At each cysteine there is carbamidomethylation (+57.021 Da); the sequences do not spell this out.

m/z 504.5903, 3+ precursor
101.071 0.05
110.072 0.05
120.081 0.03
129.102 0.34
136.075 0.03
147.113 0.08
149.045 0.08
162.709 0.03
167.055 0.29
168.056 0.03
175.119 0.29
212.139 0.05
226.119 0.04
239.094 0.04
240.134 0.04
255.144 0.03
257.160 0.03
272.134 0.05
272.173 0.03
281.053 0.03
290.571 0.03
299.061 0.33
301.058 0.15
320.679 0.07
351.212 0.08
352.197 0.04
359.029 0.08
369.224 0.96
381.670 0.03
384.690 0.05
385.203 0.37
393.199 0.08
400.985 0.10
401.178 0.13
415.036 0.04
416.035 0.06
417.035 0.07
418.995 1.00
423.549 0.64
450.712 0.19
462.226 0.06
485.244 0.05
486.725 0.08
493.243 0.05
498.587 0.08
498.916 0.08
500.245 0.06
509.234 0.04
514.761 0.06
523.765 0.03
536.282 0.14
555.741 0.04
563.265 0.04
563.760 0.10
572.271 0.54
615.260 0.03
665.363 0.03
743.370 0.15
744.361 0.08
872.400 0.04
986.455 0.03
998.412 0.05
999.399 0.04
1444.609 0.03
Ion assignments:
| m/z | ion |
|---|---|
| 369.224 | y3 |
| 423.549 | y10+++ |
| 572.271 | b9++ |
| 385.203 | y6++ |
| 175.119 | y1 |
| 743.370 | b6 |
| 401.178 | internal ERD |
| 563.760 | b9-NH3++ |
| 498.916 | precursor-NH3+++ |
| 351.212 | y3-H2O |
| 498.587 | precursor-H2O+++ |
| 320.679 | y5++ |
| 500.245 | internal DRVE |
| 514.761 | b8++ |
| 352.197 | y3-NH3 |
| 226.119 | b2-H2O |
| 563.265 | b9-H2O++ |
| 872.400 | b7 |
| 255.144 | y2-NH3 |
| 272.173 | y2 |
Top hit: KDDRVEERDPPR [99%]
PTMs: none | Elemental formula: C61H102N22O23 | Matched intensity: 47% | Protein match: Eukaryotic translation initiation factor 3 subunit A (EIF3A, Q14152) | Location: 1317-1328 | Precursor neutral mass: 1510.749 Da | Order taken from the database: K1-D2, D3-E6

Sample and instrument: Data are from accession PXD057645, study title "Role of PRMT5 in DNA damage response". The biological source of the sample is Homo sapiens. The sample: treatment: untreated. Cleavage enzyme: trypsin. The instrument was Orbitrap Exploris 240, and the fragmentation method was HCD.